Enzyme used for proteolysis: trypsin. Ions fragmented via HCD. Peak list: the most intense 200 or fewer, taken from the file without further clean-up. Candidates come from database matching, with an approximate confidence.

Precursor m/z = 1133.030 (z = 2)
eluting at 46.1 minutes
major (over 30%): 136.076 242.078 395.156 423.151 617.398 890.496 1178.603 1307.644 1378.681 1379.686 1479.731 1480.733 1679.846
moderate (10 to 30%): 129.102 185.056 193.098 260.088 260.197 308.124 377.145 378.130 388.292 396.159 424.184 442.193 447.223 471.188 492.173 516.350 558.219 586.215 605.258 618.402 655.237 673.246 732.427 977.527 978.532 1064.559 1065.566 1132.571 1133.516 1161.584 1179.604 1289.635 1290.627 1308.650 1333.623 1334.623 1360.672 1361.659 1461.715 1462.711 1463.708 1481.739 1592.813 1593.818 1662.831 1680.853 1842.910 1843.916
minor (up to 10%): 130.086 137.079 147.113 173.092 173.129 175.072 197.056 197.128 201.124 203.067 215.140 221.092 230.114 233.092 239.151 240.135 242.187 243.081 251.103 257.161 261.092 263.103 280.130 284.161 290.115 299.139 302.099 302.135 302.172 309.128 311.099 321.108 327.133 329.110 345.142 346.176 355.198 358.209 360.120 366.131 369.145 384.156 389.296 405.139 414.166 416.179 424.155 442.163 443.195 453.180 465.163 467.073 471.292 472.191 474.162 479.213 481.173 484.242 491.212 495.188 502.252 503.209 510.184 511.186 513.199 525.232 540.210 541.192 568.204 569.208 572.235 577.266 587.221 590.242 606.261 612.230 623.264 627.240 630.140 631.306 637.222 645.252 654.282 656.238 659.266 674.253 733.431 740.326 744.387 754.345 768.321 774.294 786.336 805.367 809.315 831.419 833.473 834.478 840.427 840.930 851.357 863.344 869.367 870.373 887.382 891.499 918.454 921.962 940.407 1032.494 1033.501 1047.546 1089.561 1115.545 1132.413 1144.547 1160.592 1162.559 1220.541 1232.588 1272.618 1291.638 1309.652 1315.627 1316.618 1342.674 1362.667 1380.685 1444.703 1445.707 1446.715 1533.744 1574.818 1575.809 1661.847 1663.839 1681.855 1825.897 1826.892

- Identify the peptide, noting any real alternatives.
  DSGYYSLTAENSSGTDTQKIK
Posterior probability: 99%

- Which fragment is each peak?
  1479.73 is y14, 136.08 is Imm-Y, 395.16 is a4, 1378.68 is y13, 1480.73 is y14 isotope, 242.08 is b3-H2O, 423.15 is b4, 1307.64 is y12, 617.40 is y5, 1178.60 is y11, 1679.85 is y16, 1379.69 is y13 isotope, 890.50 is y8, 260.09 is b3, 1592.81 is y15, 586.22 is b5, 308.12 is SGY internal, 1064.56 is y10, 1680.85 is y16 isotope, 977.53 is y9, 558.22 is a5, 1308.65 is y12 isotope, 388.29 is y3, 1593.82 is y15 isotope, 396.16 is YYS-H2O internal, 673.25 is b6, 655.24 is b6-H2O, 732.43 is y6, 1179.60 is y11 isotope, 618.40 is y5 isotope, 1462.71 is y14-NH3, 260.20 is y2, 129.10 is y1-H2O, 471.19 is SGYY internal, 1481.74 is y14 2nd isotope, 1842.91 is y17, 1289.64 is y12-H2O, 1161.58 is y11-NH3, 516.35 is y4, 1662.83 is y16-NH3, 193.10 is GY-CO internal, 978.53 is y9 isotope, 1463.71 is y14-NH3 isotope, 1290.63 is y12-H2O isotope, 1843.92 is y17 isotope, 1361.66 is y13-NH3, 1065.57 is y10 isotope, 1461.72 is y14-H2O, 1360.67 is y13-H2O, 185.06 is b2-H2O, 251.10 is YS internal, 471.29 is TQKI internal, 645.25 is a6, 891.50 is y8 isotope, 869.37 is b8-H2O, 299.14 is YY-CO internal, 424.16 is b4 isotope, 147.11 is y1, 384.16 is GYY internal, 405.14 is b4-H2O, 833.47 is y7, 1380.69 is y13 2nd isotope, 1681.86 is y16 2nd isotope, 302.17 is SLT internal, 568.20 is b5-H2O, 1309.65 is y12 2nd isotope, 414.17 is YYS internal, 768.32 is b7-H2O, 831.42 is y16-H2O++, 203.07 is b2, 327.13 is YY internal, 358.21 is TQK internal, 230.11 is TQ internal, 656.24 is b6-H2O isotope, 786.34 is b7, 840.43 is y16++, 284.16 is SLT-H2O internal, 257.16 is QK internal, 233.09 is YS-H2O internal, 1663.84 is y16-NH3 isotope, 887.38 is b8, 1362.67 is y13-NH3 isotope, 215.14 is LT internal, 243.08 is b3-H2O isotope, 173.13 is SL-CO internal, 130.09 is y1-NH3, 1661.85 is y16-H2O, 870.37 is b8-H2O isotope, 940.41 is b9-H2O, 221.09 is GY internal, 137.08 is Imm-Y isotope, 1291.64 is y12-H2O 2nd isotope, 1825.90 is y17-NH3, 840.93 is y16++ isotope, 201.12 is SL internal, 834.48 is y7 isotope, 389.30 is y3 isotope, 261.09 is b3 isotope, 173.09 is TA internal, 242.19 is y2-H2O, 302.14 is TAE internal, 587.22 is b5 isotope, 416.18 is TAEN internal, 1160.59 is y11-H2O, 175.07 is a2, 569.21 is b5-H2O isotope, 290.12 is SGY-H2O internal, 309.13 is SGY internal isotope, 733.43 is y6 isotope, 197.13 is LT-H2O internal, 921.96 is y17++, 345.14 is DTQ internal, 472.19 is SGYY internal isotope, 674.25 is b6 isotope, 1826.89 is y17-NH3 isotope